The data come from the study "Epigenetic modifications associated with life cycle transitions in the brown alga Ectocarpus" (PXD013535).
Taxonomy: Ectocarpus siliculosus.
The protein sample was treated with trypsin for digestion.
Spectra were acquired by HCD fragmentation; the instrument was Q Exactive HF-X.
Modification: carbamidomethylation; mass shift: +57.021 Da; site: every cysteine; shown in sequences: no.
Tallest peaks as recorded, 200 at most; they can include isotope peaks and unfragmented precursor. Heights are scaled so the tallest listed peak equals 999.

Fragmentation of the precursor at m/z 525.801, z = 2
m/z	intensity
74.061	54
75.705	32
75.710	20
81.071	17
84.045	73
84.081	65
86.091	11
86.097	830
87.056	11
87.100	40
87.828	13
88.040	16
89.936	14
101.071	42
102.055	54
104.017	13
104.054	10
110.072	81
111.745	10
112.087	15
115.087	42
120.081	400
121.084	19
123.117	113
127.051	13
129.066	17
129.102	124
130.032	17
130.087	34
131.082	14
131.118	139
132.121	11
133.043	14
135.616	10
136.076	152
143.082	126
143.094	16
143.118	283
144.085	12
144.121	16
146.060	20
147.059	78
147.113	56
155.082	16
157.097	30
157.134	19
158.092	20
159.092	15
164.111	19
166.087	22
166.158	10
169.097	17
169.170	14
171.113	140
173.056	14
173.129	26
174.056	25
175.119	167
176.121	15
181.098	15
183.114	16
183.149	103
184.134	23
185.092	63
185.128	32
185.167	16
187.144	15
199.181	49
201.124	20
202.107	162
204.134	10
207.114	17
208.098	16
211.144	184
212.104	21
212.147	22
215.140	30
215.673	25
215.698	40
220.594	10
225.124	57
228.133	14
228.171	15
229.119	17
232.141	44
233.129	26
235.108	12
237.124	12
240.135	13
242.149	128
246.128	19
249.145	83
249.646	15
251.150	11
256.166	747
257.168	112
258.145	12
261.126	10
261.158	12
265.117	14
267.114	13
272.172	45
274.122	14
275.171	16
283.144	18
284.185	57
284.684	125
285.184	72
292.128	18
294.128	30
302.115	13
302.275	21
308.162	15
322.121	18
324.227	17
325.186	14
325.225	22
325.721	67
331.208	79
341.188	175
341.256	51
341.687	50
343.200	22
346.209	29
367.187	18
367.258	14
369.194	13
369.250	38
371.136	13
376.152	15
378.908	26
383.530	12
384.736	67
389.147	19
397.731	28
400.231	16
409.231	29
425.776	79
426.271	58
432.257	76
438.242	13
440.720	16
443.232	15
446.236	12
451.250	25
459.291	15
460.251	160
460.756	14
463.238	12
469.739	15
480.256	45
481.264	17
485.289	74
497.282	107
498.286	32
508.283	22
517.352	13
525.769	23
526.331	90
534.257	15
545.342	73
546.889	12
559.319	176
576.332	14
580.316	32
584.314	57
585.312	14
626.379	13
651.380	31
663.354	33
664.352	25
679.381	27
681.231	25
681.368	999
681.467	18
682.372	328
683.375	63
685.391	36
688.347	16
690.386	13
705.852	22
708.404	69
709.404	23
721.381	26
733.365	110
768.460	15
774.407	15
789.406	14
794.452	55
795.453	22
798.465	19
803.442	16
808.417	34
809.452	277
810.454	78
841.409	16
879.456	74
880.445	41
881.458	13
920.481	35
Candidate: LQTYLTGVR
ID confidence: near certain, 99%
Could also be: none in contention
Modified residues: none
Molecular formula: C47H79N13O14
Monoisotopic mass: 1049.5869 Da
Bonds covered: 6 of 8
Organism: Ectocarpus siliculosus
Stretches of unproven order: L1-Q2, G7-V8
Identified fragments: 74.061: imm T; 84.045: imm Q-NH3; 86.097: imm L/I; 87.100: imm L/I iso1; 101.071: imm Q; 112.087: imm R-NH3; 136.076: imm Y; 158.092: y1-NH3; 175.119: y1; 176.121: y1 iso1; 225.124: b2-NH3; 240.135: internal TGV-H2O; 242.149: b2; 258.145: internal TGV; 325.186: b3-H2O; 331.208: y3; 343.200: b3; 432.257: y4; 460.251: y8-H2O^2+; 460.756: y8-H2O^2+ iso1; 545.342: y5; 708.404: y6; 709.404: y6 iso1; 809.452: y7; 810.454: y7 iso1; 920.481: y8-NH3